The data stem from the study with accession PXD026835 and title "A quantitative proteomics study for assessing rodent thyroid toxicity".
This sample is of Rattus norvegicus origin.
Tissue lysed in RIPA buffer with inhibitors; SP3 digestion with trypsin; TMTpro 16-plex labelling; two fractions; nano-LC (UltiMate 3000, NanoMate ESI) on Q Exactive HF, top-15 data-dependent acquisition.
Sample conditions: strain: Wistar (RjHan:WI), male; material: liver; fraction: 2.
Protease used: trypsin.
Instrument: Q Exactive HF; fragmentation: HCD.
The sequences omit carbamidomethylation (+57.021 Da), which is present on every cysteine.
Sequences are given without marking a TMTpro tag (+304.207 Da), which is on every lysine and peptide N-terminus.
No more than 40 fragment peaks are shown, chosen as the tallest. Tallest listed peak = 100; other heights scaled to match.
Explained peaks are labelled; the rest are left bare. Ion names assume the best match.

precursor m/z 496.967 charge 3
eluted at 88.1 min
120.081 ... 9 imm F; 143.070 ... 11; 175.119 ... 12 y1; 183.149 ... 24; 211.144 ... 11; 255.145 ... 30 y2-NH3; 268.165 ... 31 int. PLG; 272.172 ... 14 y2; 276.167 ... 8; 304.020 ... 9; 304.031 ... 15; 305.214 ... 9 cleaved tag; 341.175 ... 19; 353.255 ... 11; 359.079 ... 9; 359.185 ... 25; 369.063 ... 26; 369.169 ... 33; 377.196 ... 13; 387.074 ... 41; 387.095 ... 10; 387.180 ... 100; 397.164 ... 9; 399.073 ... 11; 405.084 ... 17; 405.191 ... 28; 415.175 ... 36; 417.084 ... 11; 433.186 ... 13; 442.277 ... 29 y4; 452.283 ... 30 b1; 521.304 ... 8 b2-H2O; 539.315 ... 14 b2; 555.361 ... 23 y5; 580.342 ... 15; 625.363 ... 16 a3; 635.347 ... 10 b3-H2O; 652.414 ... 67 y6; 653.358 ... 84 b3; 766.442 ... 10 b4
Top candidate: FSNLAPLGIPR
Assignment confidence: 99%
Modified residues: only the fixed ones; Chemical formula: C63[13C]7H114N16[15N]2O17; Theoretical neutral mass: 1487.8785 Da; Matched intensity: 44%; Backbone bonds with an ion: 9 of 10; Observed mass: 1487.879 Da